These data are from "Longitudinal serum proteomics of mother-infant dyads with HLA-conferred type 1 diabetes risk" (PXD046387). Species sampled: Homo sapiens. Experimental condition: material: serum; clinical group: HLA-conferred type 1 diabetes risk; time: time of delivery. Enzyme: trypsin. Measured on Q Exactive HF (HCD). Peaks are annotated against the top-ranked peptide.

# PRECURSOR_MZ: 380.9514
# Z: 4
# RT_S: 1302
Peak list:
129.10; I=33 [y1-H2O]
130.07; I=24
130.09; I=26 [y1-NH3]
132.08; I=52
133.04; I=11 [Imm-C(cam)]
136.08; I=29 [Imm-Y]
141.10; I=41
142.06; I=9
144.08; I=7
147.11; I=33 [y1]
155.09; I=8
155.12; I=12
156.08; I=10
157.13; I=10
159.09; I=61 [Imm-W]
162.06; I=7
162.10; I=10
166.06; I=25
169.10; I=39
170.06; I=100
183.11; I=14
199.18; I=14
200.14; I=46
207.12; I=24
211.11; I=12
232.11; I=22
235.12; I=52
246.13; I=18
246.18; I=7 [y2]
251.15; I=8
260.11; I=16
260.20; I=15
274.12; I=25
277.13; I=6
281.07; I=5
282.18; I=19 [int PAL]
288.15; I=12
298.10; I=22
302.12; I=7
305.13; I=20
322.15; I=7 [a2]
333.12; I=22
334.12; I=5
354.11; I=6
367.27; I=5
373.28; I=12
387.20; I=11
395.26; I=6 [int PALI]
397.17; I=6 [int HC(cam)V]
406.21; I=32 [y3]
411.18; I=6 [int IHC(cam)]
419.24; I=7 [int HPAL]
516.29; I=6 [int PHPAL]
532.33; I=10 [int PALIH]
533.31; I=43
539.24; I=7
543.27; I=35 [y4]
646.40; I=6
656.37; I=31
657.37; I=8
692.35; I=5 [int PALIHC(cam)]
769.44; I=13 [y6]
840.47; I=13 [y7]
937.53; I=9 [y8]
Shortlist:
* WYPHPALIHC(cam)VK [high, 99%]
Calculated mass: 1519.7758 Da; Explained intensity: 30%; Bonds covered: 7 of 11; Protein: Pappalysin-1 (PAPPA, Q13219); Position in protein: 1545-1556; Protein's organism: Homo sapiens; Order not shown by the fragments: W1-H4